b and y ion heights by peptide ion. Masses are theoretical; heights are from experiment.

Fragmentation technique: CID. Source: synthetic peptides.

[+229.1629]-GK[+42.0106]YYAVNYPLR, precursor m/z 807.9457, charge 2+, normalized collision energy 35
287.192 : 0.220 = b1; 288.203 : 0.110 = y2; 331.685 : 0.030 = y5++
385.256 : 0.330 = y3; 427.734 : 0.010 = b5++; 457.297 : 1.000 = b2
477.268 : 0.060 = b6++; 498.269 : 0.010 = y8++; 548.319 : 0.240 = y4
579.801 : 0.030 = y9++; 615.821 : 0.030 = b8++; 620.361 : 0.760 = b3
662.362 : 0.260 = y5; 664.854 : 0.250 = y10++; 761.430 : 0.230 = y6
783.424 : 0.550 = b4; 832.468 : 0.390 = y7; 854.461 : 0.650 = b5
953.529 : 0.400 = b6; 995.531 : 0.300 = y8; 1067.572 : 0.350 = b7
1158.594 : 0.120 = y9; 1230.636 : 0.170 = b8; 1328.700 : 0.100 = y10
1440.772 : 0.050 = b10

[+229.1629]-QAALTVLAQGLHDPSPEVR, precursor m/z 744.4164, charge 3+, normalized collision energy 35
274.187 : 0.100 = y2; 358.229 : 0.040 = b1; 429.266 : 0.020 = b2
468.730 : 0.050 = y8++; 500.303 : 0.090 = b3; 525.272 : 0.010 = y9++
553.783 : 0.050 = y10++; 587.315 : 0.020 = y5; 613.387 : 0.070 = b4
653.331 : 0.050 = y12++; 684.367 : 1.000 = y6; 709.873 : 0.020 = y13++
714.435 : 0.100 = b5; 716.927 : 0.100 = b12++; 774.441 : 0.580 = b13++
799.394 : 0.150 = y7; 809.931 : 0.010 = y15++; 813.503 : 0.180 = b6
822.967 : 0.020 = b14++; 866.473 : 0.060 = y16++; 901.992 : 0.010 = y17++
926.587 : 0.140 = b7; 936.453 : 0.200 = y8; 937.510 : 0.120 = y18++
979.531 : 0.440 = b17++; 997.624 : 0.120 = b8; 1029.065 : 0.110 = b18++
1049.537 : 0.030 = y9; 1106.559 : 0.100 = y10; 1125.683 : 0.060 = b9
1182.704 : 0.060 = b10; 1234.617 : 0.030 = y11; 1295.788 : 0.090 = b11
1305.655 : 0.030 = y12

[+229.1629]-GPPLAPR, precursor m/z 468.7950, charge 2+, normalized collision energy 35
175.119 : 0.270 = y1; 228.650 : 0.020 = y4++; 272.172 : 0.120 = y2
277.176 : 0.010 = y5++; 287.192 : 0.120 = b1; 325.703 : 0.020 = y6++
343.209 : 0.030 = y3; 384.244 : 0.040 = b2; 456.293 : 0.070 = y4
481.297 : 0.010 = b3; 553.346 : 0.030 = y5; 594.381 : 1.000 = b4
650.398 : 0.200 = y6; 665.418 : 0.540 = b5; 762.471 : 0.050 = b6

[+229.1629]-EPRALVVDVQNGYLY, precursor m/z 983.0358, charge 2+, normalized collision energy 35
359.213 : 0.080 = b1; 497.816 : 0.020 = b7++; 555.329 : 0.340 = b8++
604.864 : 0.040 = b9++; 612.367 : 0.020 = b3; 629.293 : 0.010 = y5
668.893 : 0.100 = b10++; 683.404 : 0.010 = b4; 725.914 : 0.410 = b11++
754.425 : 0.470 = b12++; 755.407 : 0.030 = y13++; 757.352 : 0.030 = y6
796.488 : 0.040 = b5; 803.933 : 0.020 = y14++; 835.957 : 1.000 = b13++
856.420 : 0.100 = y7; 892.499 : 0.470 = b14++; 895.556 : 0.110 = b6
994.625 : 0.070 = b7; 1109.652 : 0.430 = b8; 1208.720 : 0.090 = b9
1336.779 : 0.110 = b10; 1450.822 : 0.020 = b11; 1507.843 : 0.020 = b12
1606.859 : 0.110 = y14; 1670.906 : 0.020 = b13

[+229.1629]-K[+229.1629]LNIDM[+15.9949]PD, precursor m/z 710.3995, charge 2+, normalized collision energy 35
231.098 : 0.020 = y2; 378.133 : 0.030 = y3; 464.323 : 0.040 = b4++
493.160 : 0.040 = y4; 521.837 : 1.000 = b5++; 587.428 : 0.140 = b1
595.354 : 0.410 = b6++; 606.244 : 0.030 = y5; 643.881 : 0.140 = b7++
700.512 : 0.010 = b2; 814.555 : 0.020 = b3; 833.371 : 0.010 = y7
927.639 : 0.030 = b4; 1042.666 : 0.110 = b5; 1189.702 : 0.040 = b6

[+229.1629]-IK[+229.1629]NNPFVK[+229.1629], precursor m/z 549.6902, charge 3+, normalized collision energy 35
343.254 : 0.050 = b1; 350.760 : 0.040 = b2++; 360.236 : 0.040 = y4++
376.276 : 0.190 = y1; 407.781 : 0.120 = b3++; 464.803 : 1.000 = b4++
474.279 : 0.020 = y6++; 475.344 : 0.240 = y2; 513.329 : 0.110 = b5++
586.863 : 0.290 = b6++; 622.413 : 0.130 = y3; 636.397 : 0.180 = b7++
652.908 : 0.190 = y7++; 700.512 : 0.020 = b2; 719.465 : 0.400 = y4
814.555 : 0.030 = b3; 833.508 : 0.030 = y5; 928.598 : 0.050 = b4
947.551 : 0.010 = y6

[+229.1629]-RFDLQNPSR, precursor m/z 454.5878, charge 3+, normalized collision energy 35
175.119 : 0.090 = y1; 180.106 : 0.010 = y3++; 193.639 : 0.020 = b1++
262.151 : 0.010 = y2; 267.173 : 0.010 = b2++; 324.687 : 1.000 = b3++
359.204 : 0.120 = y3; 381.229 : 0.040 = b4++; 386.271 : 0.030 = b1
473.247 : 0.090 = y4; 488.746 : 0.050 = y8++; 502.280 : 0.280 = b6++
550.806 : 0.030 = b7++; 594.322 : 0.190 = b8++; 601.305 : 0.060 = y5
648.367 : 0.010 = b3; 714.389 : 0.280 = y6; 761.451 : 0.010 = b4
889.509 : 0.010 = b5

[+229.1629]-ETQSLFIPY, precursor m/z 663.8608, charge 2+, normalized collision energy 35
279.134 : 0.660 = y2; 392.218 : 0.060 = y3; 539.286 : 0.010 = y4
788.435 : 0.040 = b5; 935.504 : 0.110 = b6; 1048.588 : 1.000 = b7

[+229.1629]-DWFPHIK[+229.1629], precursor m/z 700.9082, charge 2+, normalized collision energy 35
345.197 : 0.280 = b1; 362.239 : 0.060 = y4++; 376.276 : 0.360 = y1
456.732 : 0.020 = b5++; 489.360 : 0.310 = y2; 513.274 : 0.040 = b6++
528.813 : 0.030 = y6++; 531.276 : 0.340 = b2; 626.419 : 0.180 = y3
678.345 : 0.750 = b3; 723.471 : 1.000 = y4; 775.398 : 0.040 = b4
870.540 : 0.170 = y5; 912.457 : 0.230 = b5; 1025.541 : 0.170 = b6
1056.619 : 0.230 = y6

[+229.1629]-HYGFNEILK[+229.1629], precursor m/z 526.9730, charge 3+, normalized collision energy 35
367.229 : 0.020 = b1; 376.276 : 0.200 = y1; 424.716 : 0.090 = b5++
489.238 : 0.030 = b6++; 489.360 : 1.000 = y2; 545.780 : 0.470 = b7++
587.314 : 0.010 = b3; 602.322 : 0.020 = b8++; 602.444 : 0.240 = y3
731.486 : 0.020 = y4; 734.382 : 0.030 = b4; 977.468 : 0.010 = b6

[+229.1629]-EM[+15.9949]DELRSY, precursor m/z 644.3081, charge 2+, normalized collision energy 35
269.113 : 0.080 = y2; 334.174 : 0.030 = y5++; 359.213 : 0.090 = b1
391.688 : 0.040 = y6++; 425.214 : 0.030 = y3; 465.205 : 0.040 = y7++
506.248 : 0.060 = b2; 510.255 : 0.480 = b6++; 538.298 : 1.000 = y4
553.771 : 0.630 = b7++; 621.275 : 0.890 = b3; 667.341 : 0.880 = y5
750.318 : 0.580 = b4; 782.368 : 0.040 = y6; 863.402 : 0.070 = b5
929.403 : 0.060 = y7; 1019.503 : 0.050 = b6; 1106.535 : 0.010 = b7

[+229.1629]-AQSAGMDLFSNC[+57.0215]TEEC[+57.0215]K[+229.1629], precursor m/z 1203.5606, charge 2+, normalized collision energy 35
376.276 : 0.040 = y1; 429.266 : 0.110 = b2; 516.298 : 0.110 = b3
536.306 : 0.160 = y2; 587.335 : 0.120 = b4; 644.357 : 0.150 = b5
665.349 : 0.140 = y3; 775.397 : 0.130 = b6; 794.392 : 0.070 = y4
890.424 : 1.000 = b7; 895.439 : 0.100 = y5; 1003.508 : 0.250 = b8
1055.470 : 0.140 = y6; 1150.576 : 0.250 = b9; 1169.513 : 0.150 = y7
1237.608 : 0.060 = b10; 1256.545 : 0.390 = y8; 1351.651 : 0.090 = b11
1403.613 : 0.270 = y9; 1511.682 : 0.030 = b12; 1516.697 : 0.630 = y10
1612.730 : 0.030 = b13; 1631.724 : 0.150 = y11; 1741.772 : 0.070 = b14
1762.765 : 0.040 = y12; 1819.786 : 0.130 = y13; 1870.815 : 0.070 = b15
1890.823 : 0.060 = y14; 1977.855 : 0.070 = y15

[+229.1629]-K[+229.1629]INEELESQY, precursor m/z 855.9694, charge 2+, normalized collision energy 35
310.140 : 0.010 = y2; 397.172 : 0.020 = y3; 536.824 : 0.430 = b5++
587.428 : 0.110 = b1; 593.366 : 0.410 = b6++; 639.298 : 0.020 = y5
657.887 : 0.940 = b7++; 700.512 : 0.190 = b2; 701.403 : 0.480 = b8++
765.432 : 1.000 = b9++; 768.341 : 0.020 = y6; 814.555 : 0.050 = b3
943.598 : 0.100 = b4; 1072.640 : 0.150 = b5; 1185.724 : 0.150 = b6
1314.767 : 0.230 = b7; 1401.799 : 0.110 = b8